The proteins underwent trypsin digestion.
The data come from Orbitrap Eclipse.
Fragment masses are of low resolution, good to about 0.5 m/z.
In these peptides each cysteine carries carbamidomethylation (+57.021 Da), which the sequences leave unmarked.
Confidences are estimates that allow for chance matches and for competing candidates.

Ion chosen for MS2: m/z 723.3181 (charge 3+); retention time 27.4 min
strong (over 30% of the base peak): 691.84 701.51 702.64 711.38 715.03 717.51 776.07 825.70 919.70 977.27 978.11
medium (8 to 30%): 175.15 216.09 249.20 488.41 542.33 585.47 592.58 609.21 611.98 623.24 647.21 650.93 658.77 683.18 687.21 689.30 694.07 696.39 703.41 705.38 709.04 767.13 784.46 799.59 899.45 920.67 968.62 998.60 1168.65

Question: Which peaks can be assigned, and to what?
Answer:
175.15,y1 +R
799.59,y7
998.60,y9 +QA
611.98,y11^2 +SH
647.21,y12^2 +A
711.38,y13^2 +Q
776.07,y14^2 +E
825.70,y15^2 +V
919.70,y17^2 +GM
977.27,y18^2 +D
216.09,b2 +SQ
717.51,p-18^3

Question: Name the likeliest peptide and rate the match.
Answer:
#1 SQDGMVEQASHQAHEATADR (confidence 99%)